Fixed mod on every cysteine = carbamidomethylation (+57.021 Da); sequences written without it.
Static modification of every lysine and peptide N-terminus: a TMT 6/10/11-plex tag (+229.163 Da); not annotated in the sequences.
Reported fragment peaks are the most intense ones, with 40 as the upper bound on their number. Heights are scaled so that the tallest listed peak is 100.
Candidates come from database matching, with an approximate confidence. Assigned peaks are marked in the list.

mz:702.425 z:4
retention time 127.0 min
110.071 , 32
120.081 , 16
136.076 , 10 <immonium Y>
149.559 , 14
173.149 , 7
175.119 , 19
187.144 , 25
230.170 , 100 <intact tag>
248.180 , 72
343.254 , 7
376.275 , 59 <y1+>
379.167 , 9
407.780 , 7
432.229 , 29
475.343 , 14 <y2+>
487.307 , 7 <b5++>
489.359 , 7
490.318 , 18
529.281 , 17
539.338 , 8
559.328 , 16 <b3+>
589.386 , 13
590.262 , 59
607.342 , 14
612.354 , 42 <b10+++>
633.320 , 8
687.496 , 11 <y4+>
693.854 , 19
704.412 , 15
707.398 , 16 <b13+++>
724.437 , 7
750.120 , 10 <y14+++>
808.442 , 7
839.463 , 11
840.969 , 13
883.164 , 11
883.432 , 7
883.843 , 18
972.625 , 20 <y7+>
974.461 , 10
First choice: TIDGKPEYKN[Deamidated]GLDVLVK, 65%
Precursor neutral mass: 2805.671 Da

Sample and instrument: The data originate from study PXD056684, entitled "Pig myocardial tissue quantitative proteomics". Taxonomy: Sus scrofa domesticus. Enzymatic digestion was performed using trypsin. Data were collected with HCD fragmentation on Orbitrap Fusion.